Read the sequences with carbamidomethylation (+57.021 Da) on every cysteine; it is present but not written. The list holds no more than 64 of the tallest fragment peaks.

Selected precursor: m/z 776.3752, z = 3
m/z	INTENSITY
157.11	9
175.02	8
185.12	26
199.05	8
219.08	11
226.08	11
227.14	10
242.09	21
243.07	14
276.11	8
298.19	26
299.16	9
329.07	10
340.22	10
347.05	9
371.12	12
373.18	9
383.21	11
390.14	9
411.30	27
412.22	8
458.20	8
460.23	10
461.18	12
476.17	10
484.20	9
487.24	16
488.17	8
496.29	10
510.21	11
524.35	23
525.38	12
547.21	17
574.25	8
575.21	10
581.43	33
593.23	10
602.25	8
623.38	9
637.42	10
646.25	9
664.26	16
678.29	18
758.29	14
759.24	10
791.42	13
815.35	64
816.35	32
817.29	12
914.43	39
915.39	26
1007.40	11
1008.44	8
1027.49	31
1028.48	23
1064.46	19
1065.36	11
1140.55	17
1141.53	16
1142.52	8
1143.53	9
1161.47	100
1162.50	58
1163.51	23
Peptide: DSGSFVAFQNIPGSELMSSFAK[+8.0142] - high, 99%
Monoisotopic mass: 2326.1031 Da
Protein match: Lamina-associated polypeptide 2, isoform alpha (TMPO, P42166)
Residues: 441-462
Measured neutral mass: 2326.104 Da
Annotated peaks: y2 (226.08), y3 (373.18), y4 (460.23), y5 (547.21), y6 (678.29), y7 (791.42), y9 (1007.40), y10 (1064.46), y11 (1161.47), y11++ (581.43), b4 (347.05), b6 (593.23), b7 (664.26), y11-H2O (1143.53), b3-H2O (242.09), b4-H2O (329.07), b5-H2O (476.17), b7-H2O (646.25), b12-H2O++ (623.38), a2 (175.02), y9 isotope (1008.44), y10 isotope (1065.36), y11 isotope (1162.50)

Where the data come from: Sample source (organism): Homo sapiens. Run on Orbitrap Fusion. Fragment masses are of low resolution, good to about 0.5 m/z.